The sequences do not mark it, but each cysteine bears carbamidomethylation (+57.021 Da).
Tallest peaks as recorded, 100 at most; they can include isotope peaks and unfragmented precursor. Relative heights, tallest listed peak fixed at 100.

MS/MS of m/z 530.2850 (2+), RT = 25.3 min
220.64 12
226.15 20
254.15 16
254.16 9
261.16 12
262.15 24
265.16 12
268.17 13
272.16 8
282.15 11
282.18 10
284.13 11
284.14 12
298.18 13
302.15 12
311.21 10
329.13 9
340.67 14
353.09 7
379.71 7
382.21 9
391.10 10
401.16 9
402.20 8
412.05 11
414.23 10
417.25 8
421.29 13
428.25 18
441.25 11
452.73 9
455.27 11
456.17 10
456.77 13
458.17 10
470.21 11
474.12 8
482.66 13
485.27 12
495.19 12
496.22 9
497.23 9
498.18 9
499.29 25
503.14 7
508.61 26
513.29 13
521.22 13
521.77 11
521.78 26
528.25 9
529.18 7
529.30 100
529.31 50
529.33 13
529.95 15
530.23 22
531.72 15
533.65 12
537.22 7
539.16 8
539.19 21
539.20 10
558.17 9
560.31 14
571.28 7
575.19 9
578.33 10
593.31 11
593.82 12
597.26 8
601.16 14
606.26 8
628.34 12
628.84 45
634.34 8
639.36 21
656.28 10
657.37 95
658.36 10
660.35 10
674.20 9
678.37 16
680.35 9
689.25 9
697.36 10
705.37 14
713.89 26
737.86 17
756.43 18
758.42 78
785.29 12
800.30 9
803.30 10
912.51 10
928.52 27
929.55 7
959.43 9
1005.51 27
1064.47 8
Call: MGLTQPAVSR - firm, 99%
Elemental formula: C44H78N14O14S
Calculated monoisotopic mass: 1058.5543 Da
Backbone bonds with an ion: 5 of 9
Source protein: LysR-family transcriptional regulator (CCNA_01693, A0A0H3C8P9)
Location: 27-36
Organism: Caulobacter vibrioides
Observed mass: 1058.555 Da
Order not fixed by the main ion series: G2-L3, P6-V8, S9-R10
Fragment assignments:
- 254.15: internal-GLT-H2O
- 262.15: y2
- 265.16: y5++
- 268.17: internal-PAV
- 272.16: internal-GLT
- 284.14: b3-H2O
- 302.15: b3
- 379.71: y7++
- 521.77: precursor-NH3++
- 639.36: y6-H2O
- 657.37: y6
- 758.42: y7
- 928.52: y9

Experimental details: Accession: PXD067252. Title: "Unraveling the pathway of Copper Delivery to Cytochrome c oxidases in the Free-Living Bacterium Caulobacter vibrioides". Sample from Caulobacter vibrioides NA1000. Recorded for this sample: strain: NA1000; material: whole cells. The peptides come from proteins digested with trypsin. Instrument: timsTOF Pro.